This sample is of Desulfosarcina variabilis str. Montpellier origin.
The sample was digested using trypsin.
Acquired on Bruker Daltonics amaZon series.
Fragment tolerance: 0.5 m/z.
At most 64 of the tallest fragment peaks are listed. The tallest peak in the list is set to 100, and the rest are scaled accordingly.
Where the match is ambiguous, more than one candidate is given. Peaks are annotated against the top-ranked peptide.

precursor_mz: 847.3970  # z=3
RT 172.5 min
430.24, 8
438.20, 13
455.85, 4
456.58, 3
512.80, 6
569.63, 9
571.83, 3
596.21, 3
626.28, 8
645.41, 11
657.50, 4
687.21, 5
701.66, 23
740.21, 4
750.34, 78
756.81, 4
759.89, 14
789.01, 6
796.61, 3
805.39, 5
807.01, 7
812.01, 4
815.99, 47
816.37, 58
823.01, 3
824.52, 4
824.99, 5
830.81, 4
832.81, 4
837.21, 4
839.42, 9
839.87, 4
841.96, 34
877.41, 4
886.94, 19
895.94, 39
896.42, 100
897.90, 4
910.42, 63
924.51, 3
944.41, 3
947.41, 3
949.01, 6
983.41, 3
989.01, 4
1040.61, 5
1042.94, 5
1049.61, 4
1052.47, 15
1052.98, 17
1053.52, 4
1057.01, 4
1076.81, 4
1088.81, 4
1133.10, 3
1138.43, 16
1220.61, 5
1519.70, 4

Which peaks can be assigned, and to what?
430.24 (b4) | 438.20 (y3) | 455.85 (y7(2+)) | 569.63 (y9(2+)) | 626.28 (y10(2+)) | 645.41 (b11(2+)) | 701.66 (b12(2+)) | 750.34 (y6) | 805.39 (b7) | 807.01 (b14-H2O(2+)) | 816.37 (b14(2+)) | 886.94 (b15-H2O(2+)) | 896.42 (b15(2+)) | 910.42 (y7) | 944.41 (b16(2+)) | 1052.47 (b18(2+)) | 1138.43 (y9)

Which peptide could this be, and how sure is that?
* DWGAFDIQKEVIDLC[Carbamidomethyl]PSQC[Carbamidomethyl]MK 0.99

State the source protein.
Sulfite reductase, dissimilatory-type subunit alpha (dsvA, A0A5K7ZTJ6, Desulfosarcina ovata), residues 270 to 290 (shared; other genes: 1).

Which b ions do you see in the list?
b4, b7, b11, b12, b14, b15, b16 and b18.

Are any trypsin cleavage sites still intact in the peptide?
1, namely after K9.